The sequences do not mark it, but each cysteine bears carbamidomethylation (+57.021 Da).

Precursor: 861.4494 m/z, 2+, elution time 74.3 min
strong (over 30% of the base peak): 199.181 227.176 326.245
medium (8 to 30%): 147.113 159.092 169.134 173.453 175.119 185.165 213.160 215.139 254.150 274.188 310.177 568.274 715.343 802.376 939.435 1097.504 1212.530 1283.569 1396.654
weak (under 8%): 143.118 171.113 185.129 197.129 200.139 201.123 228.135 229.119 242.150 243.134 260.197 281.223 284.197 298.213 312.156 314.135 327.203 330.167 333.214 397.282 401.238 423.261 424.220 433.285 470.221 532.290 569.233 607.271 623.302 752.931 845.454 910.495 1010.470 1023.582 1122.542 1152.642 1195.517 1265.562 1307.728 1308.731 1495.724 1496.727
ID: ILVLADSAHSFGSNYK - very strong, 99%
Formula: C78H120N20O24 | Monoisotopic mass: 1720.8784 Da | Mass error: +3.4 ppm | Matched intensity: 62% | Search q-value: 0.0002 | Taxon: Fusobacterium nucleatum | Precursor neutral mass: 1720.884 Da | Order taken from the database: G12-S13
Fragment assignments: y1 at 147.11, int. LA at 185.13, int. LV-28 at 185.17, a2 at 199.18, int. LV at 213.16, b2 at 227.18, int. VLA at 284.20, y2 at 310.18, b3 at 326.25, int. LVLA at 397.28, y3 at 424.22, y8^2 at 470.22, y5 at 568.27, y6 at 715.34, y7 at 802.38, y8 at 939.44, y9 at 1010.47, y10 at 1097.50, y11 at 1212.53, y12-18 at 1265.56, y12 at 1283.57, y13 at 1396.65, y14 at 1495.72, y14 isotope at 1496.73

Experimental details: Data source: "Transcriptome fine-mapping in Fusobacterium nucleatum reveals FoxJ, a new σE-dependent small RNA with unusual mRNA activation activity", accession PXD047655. Taxon: Fusobacterium nucleatum subsp. nucleatum ATCC 23726. Digestion was done with trypsin. Tandem mass spectra were obtained on Orbitrap Fusion by means of HCD fragmentation.